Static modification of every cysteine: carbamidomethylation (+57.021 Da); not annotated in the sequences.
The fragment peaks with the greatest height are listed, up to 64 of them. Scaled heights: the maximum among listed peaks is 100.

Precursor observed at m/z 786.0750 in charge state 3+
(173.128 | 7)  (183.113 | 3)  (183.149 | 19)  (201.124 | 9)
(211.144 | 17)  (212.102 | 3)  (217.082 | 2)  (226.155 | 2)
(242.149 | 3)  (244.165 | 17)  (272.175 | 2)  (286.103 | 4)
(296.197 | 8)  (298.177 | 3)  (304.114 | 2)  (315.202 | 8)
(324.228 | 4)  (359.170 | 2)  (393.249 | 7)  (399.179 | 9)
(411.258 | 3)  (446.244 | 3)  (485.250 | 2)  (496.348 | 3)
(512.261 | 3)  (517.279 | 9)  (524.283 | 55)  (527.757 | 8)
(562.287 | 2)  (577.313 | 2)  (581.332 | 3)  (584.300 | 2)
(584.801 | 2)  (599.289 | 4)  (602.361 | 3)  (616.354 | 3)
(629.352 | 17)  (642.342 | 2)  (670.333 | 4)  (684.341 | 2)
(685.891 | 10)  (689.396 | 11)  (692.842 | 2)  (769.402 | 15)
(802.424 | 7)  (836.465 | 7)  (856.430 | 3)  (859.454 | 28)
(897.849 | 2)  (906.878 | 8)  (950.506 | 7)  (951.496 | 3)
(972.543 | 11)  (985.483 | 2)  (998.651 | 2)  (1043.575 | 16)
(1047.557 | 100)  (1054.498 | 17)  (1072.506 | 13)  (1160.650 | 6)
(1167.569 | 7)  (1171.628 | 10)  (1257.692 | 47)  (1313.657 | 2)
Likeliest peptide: FNHLSAVSESIQALGWVAMAPK - 0.99
Monoisotopic mass: 2355.2045 Da
Error: -0.6 ppm
Intensity explained: 37%
Bond coverage: 18 of 21
Source protein: Adenylyl cyclase-associated protein 1 (CAP1, Q01518)
Taxon: Homo sapiens
Precursor neutral mass: 2355.203 Da
Assigned peaks: [(244.165, "y(2)"), (315.202, "y(3)"), (446.244, "y(4)"), (517.279, "y(5)"), (616.354, "y(6)"), (802.424, "y(7)"), (859.454, "y(8)"), (972.543, "y(9)"), (1043.575, "y(10)"), (1171.628, "y(11)"), (399.179, "b(3)"), (512.261, "b(4)"), (599.289, "b(5)"), (670.333, "b(6)"), (769.402, "b(7)"), (856.430, "b(8)"), (985.483, "b(9)"), (1072.506, "b(10)"), (1313.657, "b(12)"), (692.842, "b(13)^2+"), (226.155, "y(2)-H2O"), (298.177, "y(3)-NH3"), (1054.498, "b(10)-H2O"), (527.757, "b(10)-H2O^2+"), (1167.569, "b(11)-H2O"), (584.300, "b(11)-H2O^2+"), (684.341, "b(13)-NH3^2+"), (242.149, "int(ALG)"), (286.103, "int(SES-H2O)"), (304.114, "int(SES)"), (584.801, "b(11)-H2O^2+ isotope")]

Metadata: The analysed material came from Homo sapiens. Recorded for this sample: run type: fraction series; strain: Hep3B; material: cells; health: hepatocellular carcinoma; method: Q Exactive, data-dependent LC-MS/MS; fraction: fraction 22. Fragment ions were generated by HCD.